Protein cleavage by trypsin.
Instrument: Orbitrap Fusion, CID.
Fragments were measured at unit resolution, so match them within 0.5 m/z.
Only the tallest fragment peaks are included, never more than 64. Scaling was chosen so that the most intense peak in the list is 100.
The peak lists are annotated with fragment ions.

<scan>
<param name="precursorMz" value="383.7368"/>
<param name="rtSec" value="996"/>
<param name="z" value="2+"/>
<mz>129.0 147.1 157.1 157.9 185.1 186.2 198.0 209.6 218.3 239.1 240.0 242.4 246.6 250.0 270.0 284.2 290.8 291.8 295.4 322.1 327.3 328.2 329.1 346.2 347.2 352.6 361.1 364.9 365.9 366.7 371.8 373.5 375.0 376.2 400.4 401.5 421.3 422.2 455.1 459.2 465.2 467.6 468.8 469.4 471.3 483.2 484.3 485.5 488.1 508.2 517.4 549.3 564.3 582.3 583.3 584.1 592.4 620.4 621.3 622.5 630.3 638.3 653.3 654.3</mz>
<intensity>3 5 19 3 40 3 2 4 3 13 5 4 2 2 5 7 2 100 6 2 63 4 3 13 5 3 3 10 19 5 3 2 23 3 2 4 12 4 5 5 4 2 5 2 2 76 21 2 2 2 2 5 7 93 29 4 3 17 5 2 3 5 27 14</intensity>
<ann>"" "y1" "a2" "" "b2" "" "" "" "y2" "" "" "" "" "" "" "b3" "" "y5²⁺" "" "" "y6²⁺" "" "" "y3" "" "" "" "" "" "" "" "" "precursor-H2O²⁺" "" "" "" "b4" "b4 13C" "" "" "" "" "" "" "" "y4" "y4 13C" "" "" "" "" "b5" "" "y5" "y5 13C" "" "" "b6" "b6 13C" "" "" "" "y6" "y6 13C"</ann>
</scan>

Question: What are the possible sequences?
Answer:
1. LAVHQAK	high, 99%

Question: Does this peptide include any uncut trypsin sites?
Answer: Zero missed sites.